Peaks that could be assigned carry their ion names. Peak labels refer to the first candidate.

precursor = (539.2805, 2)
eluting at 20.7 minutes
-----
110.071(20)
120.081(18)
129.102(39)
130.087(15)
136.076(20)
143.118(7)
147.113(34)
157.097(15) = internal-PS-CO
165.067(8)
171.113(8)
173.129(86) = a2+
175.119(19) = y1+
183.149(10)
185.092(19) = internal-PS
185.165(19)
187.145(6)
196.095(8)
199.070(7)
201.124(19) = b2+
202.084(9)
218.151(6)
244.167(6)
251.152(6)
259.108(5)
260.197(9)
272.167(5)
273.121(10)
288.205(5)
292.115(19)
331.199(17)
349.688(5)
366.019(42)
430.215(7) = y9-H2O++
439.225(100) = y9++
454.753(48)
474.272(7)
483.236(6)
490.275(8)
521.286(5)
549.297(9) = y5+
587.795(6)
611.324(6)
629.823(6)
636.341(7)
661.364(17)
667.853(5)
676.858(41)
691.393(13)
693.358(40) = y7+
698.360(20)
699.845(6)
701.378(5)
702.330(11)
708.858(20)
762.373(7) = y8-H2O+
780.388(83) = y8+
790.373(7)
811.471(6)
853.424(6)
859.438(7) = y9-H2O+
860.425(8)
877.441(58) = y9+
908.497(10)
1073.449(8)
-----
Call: SLPSGSSSLSR
Certainty: 0.99
Mods: none | Monoisotopic mass: 1076.5462 Da | Mass error: +0.2 ppm | Share of listed intensity explained: 42% | Bond coverage: 5 of 10 | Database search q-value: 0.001 | Source protein: Protein mahjong (mahj, Q9W2F2) | Organism: Drosophila melanogaster | Neutral mass: 1076.546 Da

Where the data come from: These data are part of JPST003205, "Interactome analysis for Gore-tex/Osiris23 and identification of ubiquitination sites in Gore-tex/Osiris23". This sample is of Drosophila melanogaster origin. Conditions of this sample: strain: Schneider 2 (S2) cells; material: cultured cells; medium: Sf-900II serum-free medium. The proteins were cleaved with trypsin.